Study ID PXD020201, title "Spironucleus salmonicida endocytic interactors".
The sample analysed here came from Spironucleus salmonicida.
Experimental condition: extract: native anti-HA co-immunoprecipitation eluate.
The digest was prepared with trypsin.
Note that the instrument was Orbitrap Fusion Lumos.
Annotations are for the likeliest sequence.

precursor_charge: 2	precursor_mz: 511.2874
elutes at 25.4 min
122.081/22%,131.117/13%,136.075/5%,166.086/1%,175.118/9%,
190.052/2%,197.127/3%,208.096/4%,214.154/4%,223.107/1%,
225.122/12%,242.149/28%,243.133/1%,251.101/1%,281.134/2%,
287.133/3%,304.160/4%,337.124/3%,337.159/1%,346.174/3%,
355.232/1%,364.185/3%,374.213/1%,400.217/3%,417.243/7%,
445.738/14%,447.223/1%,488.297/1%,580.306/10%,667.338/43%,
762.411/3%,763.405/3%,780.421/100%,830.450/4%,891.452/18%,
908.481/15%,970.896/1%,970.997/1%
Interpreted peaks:
mz,ion
175.12,y1+ +R
304.16,y2+ +E
417.24,y3+ +L
580.31,y4+ +Y
667.34,y5+ +S
780.42,y6+ +L
908.48,y7+ +Q
242.15,b2+ +IQ
355.23,b3+ +L
287.13,y2-NH3+
400.22,y3-NH3+
762.41,y6-H2O+
891.45,y7-NH3+
445.74,y7-H2O++
225.12,b2-NH3+
214.15,a2+
223.11,int SY-CO
243.13,int LE
251.10,int SY
346.17,int LSY-H2O
364.19,int LSY
136.08,imm(Y)
Matches:
- IQLSYLER - 99%
Mods: none | Error: -0.1 ppm | Bonds covered: 7 of 7 | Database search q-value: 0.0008 | From protein: Nucleoside diphosphate kinase (SS50377_10731, V6LXQ7) | Protein positions: 141-148 | Organism: Spironucleus salmonicida | Measured neutral mass: 1020.560 Da